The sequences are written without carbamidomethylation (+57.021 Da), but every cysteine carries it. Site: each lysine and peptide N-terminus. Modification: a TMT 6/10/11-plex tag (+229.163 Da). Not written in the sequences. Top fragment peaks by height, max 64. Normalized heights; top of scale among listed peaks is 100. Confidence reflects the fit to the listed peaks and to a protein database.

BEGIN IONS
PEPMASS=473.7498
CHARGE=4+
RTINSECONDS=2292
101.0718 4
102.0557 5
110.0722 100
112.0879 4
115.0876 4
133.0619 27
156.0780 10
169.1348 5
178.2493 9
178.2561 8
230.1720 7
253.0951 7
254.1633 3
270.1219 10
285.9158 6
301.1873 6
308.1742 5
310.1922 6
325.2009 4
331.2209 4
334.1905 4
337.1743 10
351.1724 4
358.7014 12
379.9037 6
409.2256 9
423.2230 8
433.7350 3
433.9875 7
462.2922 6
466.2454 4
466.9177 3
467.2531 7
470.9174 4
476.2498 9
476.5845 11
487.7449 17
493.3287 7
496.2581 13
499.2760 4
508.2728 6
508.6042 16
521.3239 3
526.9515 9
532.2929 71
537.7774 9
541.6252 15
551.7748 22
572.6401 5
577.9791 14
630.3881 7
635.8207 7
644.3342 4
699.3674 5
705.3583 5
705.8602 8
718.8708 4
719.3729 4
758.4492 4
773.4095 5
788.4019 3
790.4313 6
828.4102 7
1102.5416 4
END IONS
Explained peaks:
ion	m/z
Imm-H	110.07
y1	133.06
b7²⁺	551.77
b6²⁺	487.74
b11³⁺	508.60
b12³⁺	541.63
b4²⁺	358.70
b10³⁺ iso1	476.58
y2	270.12
b10³⁺	476.25
b5²⁺	423.22
b10-NH3²⁺ iso1	705.86
tag ion	230.17
b5-NH3	828.41
y2-NH3	253.10
b9²⁺	635.82
b3²⁺	301.19
y7	790.43
Imm-E	102.06
y7-NH3	773.41
b4-NH3	699.37
b10-NH3²⁺	705.36
Imm-Q	101.07
b1	331.22
y4	466.25
b7	1102.54
internal-PAR	325.20
Imm-R-NH3	112.09
internal-PVH	334.19
internal-RP	254.16
internal-PARPV	521.32
Candidates, best first: {"TNRDEEQPARPVHN": 0.99}
PTMs: only the fixed ones; Share of listed intensity explained: 56%; Backbone bonds with an ion: 11 of 13; Protein: Protein translocase subunit SecA (secA, Q24MT3); Protein positions: 794-807; Residues the ladder does not order: N2-R3, P8-A9

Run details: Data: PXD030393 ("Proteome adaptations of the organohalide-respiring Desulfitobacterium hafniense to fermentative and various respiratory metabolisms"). Taxonomy: Desulfitobacterium hafniense DCB-2. Recorded for this sample: strain: DCB-2; material: cells; extract: OFF-Gel peptide fraction; fraction: 05. Proteins were subjected to digestion with trypsin. Mass spectrometer Orbitrap Fusion Lumos, fragmentation HCD.